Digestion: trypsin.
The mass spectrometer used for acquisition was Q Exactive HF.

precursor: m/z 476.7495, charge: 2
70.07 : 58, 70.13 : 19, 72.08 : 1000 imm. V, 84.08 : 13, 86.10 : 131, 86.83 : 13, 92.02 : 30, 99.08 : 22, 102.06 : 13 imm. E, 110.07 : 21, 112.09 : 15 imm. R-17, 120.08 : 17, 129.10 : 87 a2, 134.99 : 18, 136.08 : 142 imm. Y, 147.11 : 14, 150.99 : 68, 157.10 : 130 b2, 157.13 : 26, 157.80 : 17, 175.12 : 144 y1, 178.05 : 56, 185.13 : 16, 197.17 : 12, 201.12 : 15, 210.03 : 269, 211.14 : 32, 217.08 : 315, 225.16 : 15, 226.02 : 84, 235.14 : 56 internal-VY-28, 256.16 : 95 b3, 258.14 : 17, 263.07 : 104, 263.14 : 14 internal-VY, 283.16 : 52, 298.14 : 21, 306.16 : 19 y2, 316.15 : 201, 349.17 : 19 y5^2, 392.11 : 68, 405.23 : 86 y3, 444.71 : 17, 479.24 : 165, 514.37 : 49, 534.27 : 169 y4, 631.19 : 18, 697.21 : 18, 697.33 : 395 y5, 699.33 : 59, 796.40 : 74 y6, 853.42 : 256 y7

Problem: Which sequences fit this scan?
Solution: VGVYEVMR
Confidence: very strong, 99%